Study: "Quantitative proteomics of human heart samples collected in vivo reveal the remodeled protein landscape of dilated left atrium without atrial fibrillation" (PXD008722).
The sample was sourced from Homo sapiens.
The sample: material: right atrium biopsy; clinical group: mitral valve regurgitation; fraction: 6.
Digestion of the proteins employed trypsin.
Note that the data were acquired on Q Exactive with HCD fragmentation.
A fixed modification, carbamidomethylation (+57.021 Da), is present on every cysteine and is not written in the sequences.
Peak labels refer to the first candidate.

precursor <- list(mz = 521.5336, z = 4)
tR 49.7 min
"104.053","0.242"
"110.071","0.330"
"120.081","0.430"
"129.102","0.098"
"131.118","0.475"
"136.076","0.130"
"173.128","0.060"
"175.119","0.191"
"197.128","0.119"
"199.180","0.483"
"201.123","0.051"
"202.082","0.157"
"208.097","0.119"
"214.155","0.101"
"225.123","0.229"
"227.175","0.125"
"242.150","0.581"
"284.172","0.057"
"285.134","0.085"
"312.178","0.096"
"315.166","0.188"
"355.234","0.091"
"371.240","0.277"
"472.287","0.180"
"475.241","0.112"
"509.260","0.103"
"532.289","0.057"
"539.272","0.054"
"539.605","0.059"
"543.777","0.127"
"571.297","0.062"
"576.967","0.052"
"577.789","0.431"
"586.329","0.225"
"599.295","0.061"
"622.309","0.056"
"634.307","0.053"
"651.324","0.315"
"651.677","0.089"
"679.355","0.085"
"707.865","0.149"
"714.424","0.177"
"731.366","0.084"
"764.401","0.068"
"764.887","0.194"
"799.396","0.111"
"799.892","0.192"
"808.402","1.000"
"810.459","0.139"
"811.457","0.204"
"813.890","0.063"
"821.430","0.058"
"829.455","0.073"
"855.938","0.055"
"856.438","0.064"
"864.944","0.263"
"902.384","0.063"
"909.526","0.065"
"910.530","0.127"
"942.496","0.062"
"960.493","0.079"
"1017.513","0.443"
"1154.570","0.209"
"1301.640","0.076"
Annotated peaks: 104.053 immonium M | 110.071 immonium H | 120.081 immonium F | 173.128 int LS-CO | 175.119 y(1) | 197.128 int PV | 199.180 int LL-CO | 201.123 int LS | 202.082 int SN | 214.155 a(2) | 225.123 b(2)-NH3 | 227.175 int LL | 242.150 b(2) | 285.134 int FH | 315.166 int LSN | 355.234 b(3) | 371.240 y(3) | 472.287 y(4) | 509.260 y(9)^2 | 539.272 y(14)^3 | 539.605 y(14)^3 isotope | 576.967 y(15)^3 | 577.789 y(10)^2 | 586.329 y(5) | 651.324 y(11)^2 | 707.865 y(12)^2 | 714.424 y(6) | 764.887 y(13)^2 | 799.396 y(14)-H2O^2 | 799.892 y(14)-NH3^2 | 808.402 y(14)^2 | 829.455 y(7) | 855.938 y(15)-H2O^2 | 856.438 y(15)-NH3^2 | 864.944 y(15)^2 | 960.493 y(8) | 1017.513 y(9) | 1154.570 y(10) | 1301.640 y(11)
First choice: LQLLSNLFHGMDKNTPVR - 0.99
Modified residues: none
Calculated monoisotopic mass: 2082.1044 Da
Bond coverage: 15 of 17
From protein: Eukaryotic translation initiation factor 3 subunit M (EIF3M, Q7L2H7)
Organism: Homo sapiens
Observed mass: 2082.105 Da